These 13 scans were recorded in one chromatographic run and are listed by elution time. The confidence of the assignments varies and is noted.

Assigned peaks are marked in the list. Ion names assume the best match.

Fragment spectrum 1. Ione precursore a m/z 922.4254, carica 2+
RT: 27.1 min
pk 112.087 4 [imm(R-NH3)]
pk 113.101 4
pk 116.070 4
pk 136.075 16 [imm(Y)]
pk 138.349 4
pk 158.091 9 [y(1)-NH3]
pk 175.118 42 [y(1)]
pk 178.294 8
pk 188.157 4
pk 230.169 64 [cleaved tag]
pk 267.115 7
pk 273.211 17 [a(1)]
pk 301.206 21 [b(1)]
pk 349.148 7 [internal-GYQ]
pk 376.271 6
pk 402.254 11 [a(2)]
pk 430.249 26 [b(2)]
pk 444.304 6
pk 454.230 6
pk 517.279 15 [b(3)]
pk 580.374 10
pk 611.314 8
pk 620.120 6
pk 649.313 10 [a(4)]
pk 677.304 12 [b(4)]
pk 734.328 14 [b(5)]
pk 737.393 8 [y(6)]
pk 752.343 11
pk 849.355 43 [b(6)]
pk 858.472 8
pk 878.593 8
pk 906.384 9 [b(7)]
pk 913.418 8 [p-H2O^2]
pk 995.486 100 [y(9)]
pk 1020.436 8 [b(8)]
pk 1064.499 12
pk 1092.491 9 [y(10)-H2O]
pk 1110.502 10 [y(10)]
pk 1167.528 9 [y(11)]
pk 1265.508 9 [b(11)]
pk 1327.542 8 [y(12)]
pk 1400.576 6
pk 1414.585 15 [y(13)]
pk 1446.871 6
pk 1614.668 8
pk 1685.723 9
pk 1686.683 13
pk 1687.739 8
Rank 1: [TMT6plex]-AESC[Carbamidomethyl]GN[Deamidated]GNSTGYQIR
Reliability: almost certain, 99%

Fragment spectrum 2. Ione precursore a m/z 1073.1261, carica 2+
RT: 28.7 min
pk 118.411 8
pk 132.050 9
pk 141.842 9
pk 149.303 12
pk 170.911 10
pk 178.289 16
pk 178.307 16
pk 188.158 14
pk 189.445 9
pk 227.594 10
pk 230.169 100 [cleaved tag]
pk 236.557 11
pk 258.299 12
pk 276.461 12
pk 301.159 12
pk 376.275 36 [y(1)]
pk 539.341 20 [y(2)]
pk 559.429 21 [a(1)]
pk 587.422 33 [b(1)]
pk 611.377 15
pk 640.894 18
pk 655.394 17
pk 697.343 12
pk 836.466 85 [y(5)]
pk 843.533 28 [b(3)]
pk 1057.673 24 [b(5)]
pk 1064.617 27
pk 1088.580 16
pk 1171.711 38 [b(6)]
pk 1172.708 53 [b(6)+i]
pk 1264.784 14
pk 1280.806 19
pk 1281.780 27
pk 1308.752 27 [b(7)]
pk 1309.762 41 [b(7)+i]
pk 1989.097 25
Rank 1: [TMT6plex]-K[TMT6plex]QQTLNHPEAYK[TMT6plex] selected as M+1
Reliability: almost certain, 98%

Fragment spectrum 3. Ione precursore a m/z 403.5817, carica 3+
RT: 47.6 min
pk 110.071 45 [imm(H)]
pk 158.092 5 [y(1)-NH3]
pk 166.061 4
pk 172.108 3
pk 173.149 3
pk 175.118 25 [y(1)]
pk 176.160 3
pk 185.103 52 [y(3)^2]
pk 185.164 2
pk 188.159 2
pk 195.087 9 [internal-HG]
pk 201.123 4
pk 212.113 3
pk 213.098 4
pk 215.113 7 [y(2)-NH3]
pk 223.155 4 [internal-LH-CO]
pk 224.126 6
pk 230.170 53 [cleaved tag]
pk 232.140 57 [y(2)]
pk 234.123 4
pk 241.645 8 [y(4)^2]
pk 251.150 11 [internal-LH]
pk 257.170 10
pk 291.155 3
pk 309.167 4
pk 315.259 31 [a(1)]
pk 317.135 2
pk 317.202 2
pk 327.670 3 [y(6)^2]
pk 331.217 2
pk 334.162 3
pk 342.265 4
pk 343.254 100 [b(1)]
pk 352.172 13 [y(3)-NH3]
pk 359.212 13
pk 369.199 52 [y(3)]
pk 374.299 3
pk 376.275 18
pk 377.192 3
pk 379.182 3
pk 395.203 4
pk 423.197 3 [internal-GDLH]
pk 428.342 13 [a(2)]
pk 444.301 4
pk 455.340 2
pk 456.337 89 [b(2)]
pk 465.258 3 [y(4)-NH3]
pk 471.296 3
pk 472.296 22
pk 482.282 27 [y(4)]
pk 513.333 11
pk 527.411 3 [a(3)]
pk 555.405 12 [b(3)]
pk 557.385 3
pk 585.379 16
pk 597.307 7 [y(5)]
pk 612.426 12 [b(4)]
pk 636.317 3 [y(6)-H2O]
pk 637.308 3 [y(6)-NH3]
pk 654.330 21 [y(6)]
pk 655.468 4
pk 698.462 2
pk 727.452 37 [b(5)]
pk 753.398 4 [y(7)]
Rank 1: [TMT6plex]-LLVGDLHGR
Reliability: almost certain, 99%

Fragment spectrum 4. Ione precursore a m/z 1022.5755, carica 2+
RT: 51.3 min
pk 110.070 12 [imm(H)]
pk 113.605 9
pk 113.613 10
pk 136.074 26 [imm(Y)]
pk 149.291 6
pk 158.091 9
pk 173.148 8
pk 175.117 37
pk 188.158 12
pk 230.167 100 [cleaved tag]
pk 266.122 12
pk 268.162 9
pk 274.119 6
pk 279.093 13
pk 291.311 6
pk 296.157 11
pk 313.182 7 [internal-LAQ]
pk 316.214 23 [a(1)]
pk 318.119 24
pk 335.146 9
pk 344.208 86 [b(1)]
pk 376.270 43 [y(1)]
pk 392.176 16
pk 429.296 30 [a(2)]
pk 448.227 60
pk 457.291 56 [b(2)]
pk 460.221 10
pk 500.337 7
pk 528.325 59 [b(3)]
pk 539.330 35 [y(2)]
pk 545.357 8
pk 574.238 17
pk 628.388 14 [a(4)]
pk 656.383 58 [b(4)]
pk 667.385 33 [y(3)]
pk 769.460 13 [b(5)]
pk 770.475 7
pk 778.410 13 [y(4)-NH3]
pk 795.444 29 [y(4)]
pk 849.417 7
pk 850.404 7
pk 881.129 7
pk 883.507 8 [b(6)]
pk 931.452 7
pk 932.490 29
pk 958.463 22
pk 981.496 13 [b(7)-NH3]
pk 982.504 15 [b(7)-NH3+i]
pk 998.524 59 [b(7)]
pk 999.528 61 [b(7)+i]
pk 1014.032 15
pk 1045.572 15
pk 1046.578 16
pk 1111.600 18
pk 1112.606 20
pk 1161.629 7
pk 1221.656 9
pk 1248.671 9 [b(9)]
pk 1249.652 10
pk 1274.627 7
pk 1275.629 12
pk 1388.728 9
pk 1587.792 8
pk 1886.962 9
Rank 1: [TMT6plex]-NLAQLNDIHQQYK[TMT6plex] selected as M+1
Reliability: almost certain, 99%

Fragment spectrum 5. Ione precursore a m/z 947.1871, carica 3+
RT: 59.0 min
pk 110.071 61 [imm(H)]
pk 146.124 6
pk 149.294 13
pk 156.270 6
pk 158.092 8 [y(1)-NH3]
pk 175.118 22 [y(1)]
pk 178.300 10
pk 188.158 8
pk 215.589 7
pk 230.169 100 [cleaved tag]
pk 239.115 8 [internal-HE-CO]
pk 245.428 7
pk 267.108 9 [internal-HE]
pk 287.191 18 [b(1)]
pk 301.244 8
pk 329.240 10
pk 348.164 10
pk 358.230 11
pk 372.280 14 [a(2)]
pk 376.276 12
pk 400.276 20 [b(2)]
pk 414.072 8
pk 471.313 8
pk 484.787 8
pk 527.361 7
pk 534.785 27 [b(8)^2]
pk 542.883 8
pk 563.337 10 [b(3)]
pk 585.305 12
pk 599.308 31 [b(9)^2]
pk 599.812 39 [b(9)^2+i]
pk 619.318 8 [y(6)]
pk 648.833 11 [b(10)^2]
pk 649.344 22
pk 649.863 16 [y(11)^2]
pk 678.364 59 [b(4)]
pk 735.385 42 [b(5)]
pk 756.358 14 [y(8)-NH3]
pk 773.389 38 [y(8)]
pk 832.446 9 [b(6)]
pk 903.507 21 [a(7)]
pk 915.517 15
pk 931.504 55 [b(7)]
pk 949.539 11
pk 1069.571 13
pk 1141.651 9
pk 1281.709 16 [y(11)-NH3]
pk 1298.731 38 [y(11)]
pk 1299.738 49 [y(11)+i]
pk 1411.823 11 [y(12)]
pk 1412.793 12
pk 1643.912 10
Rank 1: [TMT6plex]-GLYDGPVHEVMLPAK[TMT6plex]PGSGTQAR selected as M+1
Reliability: almost certain, 99%

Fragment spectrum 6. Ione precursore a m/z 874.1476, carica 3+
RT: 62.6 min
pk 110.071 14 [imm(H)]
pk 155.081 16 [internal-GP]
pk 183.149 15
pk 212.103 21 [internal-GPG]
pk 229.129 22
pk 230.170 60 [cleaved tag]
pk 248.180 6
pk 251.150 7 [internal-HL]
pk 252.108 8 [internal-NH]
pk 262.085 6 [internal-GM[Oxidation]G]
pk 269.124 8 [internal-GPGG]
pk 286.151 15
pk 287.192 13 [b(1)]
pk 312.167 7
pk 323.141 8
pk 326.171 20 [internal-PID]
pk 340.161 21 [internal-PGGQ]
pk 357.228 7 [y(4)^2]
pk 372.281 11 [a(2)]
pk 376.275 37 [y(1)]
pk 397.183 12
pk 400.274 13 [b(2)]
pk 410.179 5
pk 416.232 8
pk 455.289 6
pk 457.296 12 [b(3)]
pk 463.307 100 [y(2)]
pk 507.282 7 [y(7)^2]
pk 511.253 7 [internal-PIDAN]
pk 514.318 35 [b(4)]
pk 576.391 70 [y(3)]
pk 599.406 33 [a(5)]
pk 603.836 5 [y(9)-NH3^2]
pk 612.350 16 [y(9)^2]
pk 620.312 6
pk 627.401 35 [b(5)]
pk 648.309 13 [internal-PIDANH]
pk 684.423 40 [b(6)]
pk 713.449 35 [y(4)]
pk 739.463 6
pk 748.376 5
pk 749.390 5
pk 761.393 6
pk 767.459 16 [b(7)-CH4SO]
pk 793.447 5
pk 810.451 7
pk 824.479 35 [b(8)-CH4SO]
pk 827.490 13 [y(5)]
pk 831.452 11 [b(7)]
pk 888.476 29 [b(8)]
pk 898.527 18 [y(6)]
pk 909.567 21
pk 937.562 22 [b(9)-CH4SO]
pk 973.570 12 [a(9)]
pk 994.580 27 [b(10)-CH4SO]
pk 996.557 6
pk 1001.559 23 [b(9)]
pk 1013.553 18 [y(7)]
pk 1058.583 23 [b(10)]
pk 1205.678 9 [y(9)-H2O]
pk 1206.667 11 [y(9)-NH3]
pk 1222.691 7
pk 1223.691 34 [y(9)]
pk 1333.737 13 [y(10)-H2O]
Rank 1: [TMT6plex]-GLGGIGM[Oxidation]GLGPGGQPIDANHLSK[TMT6plex]
Reliability: almost certain, 99%

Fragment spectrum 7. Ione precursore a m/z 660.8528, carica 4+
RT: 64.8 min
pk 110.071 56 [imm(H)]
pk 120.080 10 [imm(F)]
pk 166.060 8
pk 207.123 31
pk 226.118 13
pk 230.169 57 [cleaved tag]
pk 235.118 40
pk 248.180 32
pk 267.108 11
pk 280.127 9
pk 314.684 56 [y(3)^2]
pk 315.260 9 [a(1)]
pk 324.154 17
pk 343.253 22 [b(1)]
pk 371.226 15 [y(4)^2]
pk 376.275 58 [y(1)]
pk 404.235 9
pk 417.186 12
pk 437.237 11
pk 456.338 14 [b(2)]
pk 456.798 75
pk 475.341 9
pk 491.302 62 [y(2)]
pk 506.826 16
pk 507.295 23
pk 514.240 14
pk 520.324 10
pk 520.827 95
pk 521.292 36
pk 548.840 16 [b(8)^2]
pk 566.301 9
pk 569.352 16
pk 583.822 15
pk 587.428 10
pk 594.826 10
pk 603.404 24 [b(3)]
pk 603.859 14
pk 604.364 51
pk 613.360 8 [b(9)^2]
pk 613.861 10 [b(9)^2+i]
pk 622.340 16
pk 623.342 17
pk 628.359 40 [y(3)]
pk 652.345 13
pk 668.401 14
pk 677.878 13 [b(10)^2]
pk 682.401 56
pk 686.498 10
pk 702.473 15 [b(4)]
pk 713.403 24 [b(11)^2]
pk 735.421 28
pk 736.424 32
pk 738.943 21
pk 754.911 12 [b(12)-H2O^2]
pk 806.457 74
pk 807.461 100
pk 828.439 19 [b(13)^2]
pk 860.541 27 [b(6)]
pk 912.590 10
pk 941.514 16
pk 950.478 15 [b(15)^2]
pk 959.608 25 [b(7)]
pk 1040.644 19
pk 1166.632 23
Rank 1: [TMT6plex]-ILFVTGVHEEATEEDIHDK[TMT6plex]
Reliability: almost certain, 99%

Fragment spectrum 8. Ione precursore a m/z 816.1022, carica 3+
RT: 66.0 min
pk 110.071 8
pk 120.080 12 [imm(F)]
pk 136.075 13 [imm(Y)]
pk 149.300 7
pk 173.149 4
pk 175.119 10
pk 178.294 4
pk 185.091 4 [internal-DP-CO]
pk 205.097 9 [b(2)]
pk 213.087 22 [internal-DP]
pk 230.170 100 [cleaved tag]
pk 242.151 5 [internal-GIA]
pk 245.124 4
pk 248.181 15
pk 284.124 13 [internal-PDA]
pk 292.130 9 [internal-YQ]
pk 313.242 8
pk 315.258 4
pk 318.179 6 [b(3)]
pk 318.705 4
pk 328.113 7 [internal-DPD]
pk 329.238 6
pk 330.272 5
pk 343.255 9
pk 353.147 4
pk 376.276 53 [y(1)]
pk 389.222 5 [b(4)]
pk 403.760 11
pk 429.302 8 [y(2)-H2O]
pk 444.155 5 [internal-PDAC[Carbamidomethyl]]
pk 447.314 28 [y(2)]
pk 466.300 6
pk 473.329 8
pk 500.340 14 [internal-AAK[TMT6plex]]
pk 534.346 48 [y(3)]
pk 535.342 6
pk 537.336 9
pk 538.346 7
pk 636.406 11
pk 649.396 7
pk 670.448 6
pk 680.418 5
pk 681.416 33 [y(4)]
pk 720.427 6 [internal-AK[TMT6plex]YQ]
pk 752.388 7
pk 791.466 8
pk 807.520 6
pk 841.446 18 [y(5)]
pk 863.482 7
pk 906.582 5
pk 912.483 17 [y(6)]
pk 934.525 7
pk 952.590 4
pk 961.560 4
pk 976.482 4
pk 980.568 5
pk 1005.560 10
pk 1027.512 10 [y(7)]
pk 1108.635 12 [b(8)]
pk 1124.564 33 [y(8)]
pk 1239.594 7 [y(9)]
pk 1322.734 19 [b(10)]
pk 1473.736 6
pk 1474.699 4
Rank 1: FGIAAK[TMT6plex]YQVDPDAC[Carbamidomethyl]FSAK[TMT6plex]
Reliability: almost certain, 99%

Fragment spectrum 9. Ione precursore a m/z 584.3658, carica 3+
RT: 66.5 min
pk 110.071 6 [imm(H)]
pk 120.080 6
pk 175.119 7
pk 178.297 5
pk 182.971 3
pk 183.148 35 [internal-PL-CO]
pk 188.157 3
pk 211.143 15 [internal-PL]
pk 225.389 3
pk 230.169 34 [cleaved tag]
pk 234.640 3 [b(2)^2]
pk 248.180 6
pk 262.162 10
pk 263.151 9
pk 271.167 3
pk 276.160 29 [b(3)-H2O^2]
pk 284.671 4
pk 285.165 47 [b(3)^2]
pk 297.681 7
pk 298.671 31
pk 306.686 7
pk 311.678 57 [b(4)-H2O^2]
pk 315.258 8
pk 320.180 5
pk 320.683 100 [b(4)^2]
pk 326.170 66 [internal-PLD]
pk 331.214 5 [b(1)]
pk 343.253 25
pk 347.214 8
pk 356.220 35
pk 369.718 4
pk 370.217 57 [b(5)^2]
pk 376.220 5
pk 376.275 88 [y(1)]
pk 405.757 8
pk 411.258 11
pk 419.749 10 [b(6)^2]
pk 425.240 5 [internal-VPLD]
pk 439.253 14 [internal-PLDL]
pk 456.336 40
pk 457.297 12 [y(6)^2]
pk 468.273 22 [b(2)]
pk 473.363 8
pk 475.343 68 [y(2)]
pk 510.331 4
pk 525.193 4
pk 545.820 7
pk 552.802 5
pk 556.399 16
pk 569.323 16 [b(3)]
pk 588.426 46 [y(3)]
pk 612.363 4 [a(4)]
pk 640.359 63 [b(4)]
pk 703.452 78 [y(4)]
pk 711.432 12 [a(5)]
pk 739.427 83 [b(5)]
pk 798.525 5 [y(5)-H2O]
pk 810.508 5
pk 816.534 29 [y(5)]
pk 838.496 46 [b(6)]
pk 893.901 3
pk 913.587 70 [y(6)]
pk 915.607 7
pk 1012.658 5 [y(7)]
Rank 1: [TMT6plex]-THTAVVPLDLVK[TMT6plex]
Reliability: almost certain, 99%

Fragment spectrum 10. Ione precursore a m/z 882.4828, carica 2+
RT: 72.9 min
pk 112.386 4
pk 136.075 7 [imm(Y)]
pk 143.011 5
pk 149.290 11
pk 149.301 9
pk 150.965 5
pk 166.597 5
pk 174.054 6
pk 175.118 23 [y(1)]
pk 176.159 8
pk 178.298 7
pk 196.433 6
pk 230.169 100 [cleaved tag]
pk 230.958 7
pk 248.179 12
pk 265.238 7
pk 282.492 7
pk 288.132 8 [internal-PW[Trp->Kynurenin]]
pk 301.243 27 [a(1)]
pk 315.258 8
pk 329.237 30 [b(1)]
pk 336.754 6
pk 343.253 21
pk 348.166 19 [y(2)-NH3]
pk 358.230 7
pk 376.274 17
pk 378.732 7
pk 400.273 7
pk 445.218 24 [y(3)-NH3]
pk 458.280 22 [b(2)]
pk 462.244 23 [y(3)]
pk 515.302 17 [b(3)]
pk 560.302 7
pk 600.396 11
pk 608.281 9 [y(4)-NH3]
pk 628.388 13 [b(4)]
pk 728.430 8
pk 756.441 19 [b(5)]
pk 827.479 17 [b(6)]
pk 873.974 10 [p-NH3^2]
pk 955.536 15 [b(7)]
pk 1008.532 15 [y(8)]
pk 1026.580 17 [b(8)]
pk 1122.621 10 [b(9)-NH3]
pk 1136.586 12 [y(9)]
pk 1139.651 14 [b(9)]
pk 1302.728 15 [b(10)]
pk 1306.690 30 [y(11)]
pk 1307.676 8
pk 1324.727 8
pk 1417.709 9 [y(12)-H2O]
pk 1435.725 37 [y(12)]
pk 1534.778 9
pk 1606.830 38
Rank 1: [TMT6plex]-VEGLQAQALYPW[Trp->Kynurenin]R
Reliability: highly likely, 90%

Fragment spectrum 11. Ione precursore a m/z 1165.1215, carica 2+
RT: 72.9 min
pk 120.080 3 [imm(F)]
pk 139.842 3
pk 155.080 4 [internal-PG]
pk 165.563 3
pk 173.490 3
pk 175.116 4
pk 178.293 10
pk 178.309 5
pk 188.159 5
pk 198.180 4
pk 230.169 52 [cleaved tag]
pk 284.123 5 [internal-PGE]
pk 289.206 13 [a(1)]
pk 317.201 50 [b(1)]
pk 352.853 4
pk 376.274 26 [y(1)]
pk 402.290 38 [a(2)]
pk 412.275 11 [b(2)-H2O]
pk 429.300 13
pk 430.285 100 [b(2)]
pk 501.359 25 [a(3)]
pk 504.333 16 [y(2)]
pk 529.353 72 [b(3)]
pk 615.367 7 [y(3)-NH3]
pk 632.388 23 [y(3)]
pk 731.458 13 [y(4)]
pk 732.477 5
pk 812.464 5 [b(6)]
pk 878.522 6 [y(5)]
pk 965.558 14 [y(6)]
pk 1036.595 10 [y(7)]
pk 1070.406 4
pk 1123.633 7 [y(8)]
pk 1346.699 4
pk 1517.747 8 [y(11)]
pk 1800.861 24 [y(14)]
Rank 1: [TMT6plex]-SIVPGESC[Carbamidomethyl]FSASFVQQK[TMT6plex]
Reliability: almost certain, 99%

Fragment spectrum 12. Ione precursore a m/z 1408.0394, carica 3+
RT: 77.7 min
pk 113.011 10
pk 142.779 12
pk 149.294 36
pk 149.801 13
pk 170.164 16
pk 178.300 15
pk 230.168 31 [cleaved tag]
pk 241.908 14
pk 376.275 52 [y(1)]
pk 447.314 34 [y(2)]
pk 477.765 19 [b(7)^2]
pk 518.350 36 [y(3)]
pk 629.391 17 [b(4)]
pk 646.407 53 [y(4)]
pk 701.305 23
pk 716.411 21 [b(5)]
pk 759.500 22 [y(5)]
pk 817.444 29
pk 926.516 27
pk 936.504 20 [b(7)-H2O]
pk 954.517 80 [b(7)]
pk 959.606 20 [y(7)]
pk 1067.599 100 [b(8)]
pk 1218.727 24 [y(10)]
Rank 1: [TMT6plex]-ASQLSTHLPTC[Carbamidomethyl]AEGAPIGSGSSDSSM[Oxidation]LDSATSLIQAAK[TMT6plex] selected as M+1
Reliability: more likely than not, 80%
Also possible: anything else - less likely, 20%

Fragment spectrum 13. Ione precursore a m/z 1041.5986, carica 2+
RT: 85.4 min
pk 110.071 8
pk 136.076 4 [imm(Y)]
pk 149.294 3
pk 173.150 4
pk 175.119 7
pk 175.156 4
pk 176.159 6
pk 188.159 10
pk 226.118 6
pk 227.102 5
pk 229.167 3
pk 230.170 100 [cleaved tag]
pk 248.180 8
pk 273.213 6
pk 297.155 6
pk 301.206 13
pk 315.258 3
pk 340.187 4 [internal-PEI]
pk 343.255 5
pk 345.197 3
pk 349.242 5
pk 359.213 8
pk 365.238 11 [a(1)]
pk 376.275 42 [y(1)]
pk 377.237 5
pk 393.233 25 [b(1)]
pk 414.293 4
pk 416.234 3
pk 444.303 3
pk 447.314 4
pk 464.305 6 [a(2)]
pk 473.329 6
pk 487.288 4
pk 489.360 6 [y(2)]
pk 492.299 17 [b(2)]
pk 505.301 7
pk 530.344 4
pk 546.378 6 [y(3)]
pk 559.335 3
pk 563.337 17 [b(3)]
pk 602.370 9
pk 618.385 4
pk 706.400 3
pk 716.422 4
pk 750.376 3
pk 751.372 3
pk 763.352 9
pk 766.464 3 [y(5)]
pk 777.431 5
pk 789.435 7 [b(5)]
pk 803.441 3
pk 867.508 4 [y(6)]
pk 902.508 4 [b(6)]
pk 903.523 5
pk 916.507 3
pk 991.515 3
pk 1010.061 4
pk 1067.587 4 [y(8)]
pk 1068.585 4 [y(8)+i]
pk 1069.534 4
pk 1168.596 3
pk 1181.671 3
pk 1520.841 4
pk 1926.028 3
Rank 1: [TMT6plex]-YVAPEIIAETGYGLK[TMT6plex]
Reliability: almost certain, 99%

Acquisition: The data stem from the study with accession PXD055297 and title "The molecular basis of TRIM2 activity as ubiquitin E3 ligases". Organisms in this study: Homo sapiens and Mus musculus. Recorded for this sample: method: TMT isobaric labelling, high pH reversed-phase fractionation, nanoLC-MS/MS DDA; fraction: fraction 3. Digestion enzyme: trypsin. Fragmentation technique: HCD.